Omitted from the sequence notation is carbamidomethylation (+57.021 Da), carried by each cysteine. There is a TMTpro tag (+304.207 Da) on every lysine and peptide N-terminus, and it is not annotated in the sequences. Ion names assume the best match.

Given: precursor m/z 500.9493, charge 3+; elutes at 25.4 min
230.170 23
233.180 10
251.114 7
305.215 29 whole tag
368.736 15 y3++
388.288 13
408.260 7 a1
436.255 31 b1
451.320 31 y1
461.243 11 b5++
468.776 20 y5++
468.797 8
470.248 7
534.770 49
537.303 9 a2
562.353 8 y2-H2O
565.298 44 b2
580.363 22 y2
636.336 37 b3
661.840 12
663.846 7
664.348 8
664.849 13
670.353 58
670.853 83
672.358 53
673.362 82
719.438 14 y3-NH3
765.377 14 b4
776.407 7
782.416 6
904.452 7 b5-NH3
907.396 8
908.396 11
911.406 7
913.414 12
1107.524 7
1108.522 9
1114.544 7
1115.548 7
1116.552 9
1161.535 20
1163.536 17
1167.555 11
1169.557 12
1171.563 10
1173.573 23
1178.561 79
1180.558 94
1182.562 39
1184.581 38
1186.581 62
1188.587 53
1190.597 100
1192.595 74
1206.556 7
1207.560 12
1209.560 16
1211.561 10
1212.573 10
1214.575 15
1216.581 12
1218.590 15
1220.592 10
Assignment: MEAEREK
How sure: high, 99%
Modified residues: only the fixed ones
Elemental formula: C51[13C]14H111N13[15N]4O20S
Theoretical neutral mass: 1499.8263 Da
Precursor error: -0.2 ppm
Matched intensity: 19%
Backbone bonds with an ion: 6 of 6
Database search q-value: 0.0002
Protein: Complexin-2 (Cplx2, P84086)
Taxon: Mus musculus
Observed mass: 1499.826 Da

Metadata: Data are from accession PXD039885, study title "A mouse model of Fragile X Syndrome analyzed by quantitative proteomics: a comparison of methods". The sample comes from Mus musculus. Sample conditions: material: cerebellum; tmt mix: wild type and Fmr1 knockout. Protease used: trypsin. Mass spectrometer Orbitrap Eclipse, fragmentation HCD.